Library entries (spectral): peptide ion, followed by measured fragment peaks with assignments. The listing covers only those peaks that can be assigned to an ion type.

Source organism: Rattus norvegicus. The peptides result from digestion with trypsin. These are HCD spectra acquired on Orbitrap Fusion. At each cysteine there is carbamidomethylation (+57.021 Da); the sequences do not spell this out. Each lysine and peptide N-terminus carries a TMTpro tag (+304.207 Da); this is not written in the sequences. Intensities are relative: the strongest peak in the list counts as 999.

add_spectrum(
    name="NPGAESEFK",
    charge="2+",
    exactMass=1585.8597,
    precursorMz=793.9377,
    msms=[(226.119, 42, "PGA internal"), (305.214, 273, "tag ion"), (355.161, 99, "PGAE internal"), (391.262, 270, "a1"), (419.257, 999, "b1"), (451.320, 380, "y1"), (516.310, 47, "b2"), (571.236, 56, "PGAESE internal"), (573.332, 94, "b3"), (584.812, 54, "y8²⁺"), (598.388, 258, "y2"), (616.374, 42, "a4"), (644.369, 109, "b4"), (709.421, 24, "y3-H2O"), (727.431, 77, "y3"), (745.417, 29, "a5"), (773.411, 106, "b5"), (785.429, 43, "p-NH3²⁺"), (814.463, 206, "y4"), (860.443, 70, "b6"), (943.506, 82, "y5"), (961.490, 27, "a7"), (989.485, 98, "b7"), (1014.544, 37, "y6"), (1071.563, 44, "y7"), (1136.554, 46, "b8"), (1150.606, 48, "y8-H2O"), (1168.617, 483, "y8")]
)
Estimated confidence: secure